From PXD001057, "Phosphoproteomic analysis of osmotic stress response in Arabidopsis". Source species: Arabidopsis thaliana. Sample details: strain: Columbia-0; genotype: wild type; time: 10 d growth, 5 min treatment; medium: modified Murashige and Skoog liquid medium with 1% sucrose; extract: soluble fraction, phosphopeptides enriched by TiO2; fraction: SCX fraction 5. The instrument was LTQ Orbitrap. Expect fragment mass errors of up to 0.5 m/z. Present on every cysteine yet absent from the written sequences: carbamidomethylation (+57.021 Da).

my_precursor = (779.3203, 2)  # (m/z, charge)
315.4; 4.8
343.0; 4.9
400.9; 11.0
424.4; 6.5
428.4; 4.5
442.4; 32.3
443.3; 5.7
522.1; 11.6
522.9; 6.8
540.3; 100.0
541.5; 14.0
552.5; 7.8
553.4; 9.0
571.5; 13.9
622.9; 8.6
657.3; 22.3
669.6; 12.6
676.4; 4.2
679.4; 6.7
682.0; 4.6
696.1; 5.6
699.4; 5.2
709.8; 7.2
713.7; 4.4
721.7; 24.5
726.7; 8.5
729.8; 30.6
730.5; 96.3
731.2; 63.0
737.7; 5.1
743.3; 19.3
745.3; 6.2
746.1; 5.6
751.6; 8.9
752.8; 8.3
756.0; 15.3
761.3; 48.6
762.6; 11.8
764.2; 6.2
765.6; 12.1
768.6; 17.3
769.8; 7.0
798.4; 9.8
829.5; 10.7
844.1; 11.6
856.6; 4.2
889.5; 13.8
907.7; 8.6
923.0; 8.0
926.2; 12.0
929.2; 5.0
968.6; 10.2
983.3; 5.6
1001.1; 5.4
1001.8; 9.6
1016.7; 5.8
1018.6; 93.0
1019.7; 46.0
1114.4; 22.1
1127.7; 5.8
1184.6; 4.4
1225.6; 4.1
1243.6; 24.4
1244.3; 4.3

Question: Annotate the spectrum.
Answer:
y5 540.3
y10 1114.4
b7 761.3
b8 889.5
b9 1018.6
y5-H3PO4 442.4
y6-H3PO4 571.5
y7-H3PO4 699.4
y10-H3PO4 1016.7
b7-H2O 743.3
y11 or b12 1243.6
precursor-H3PO4++ 730.5
b9 isotope 1019.7

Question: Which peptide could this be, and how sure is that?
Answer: TNVESTEKEPGAS[+79.9663]E
Confidence in the match: 0.99

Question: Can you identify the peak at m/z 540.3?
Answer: The peak at m/z 540.3 comes from y5, that is, the last 5 residues (PGASE), charge 1+.

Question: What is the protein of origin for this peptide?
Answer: Homogentisate 1,2-dioxygenase (HGO, Q9ZRA2), residues 448 to 461.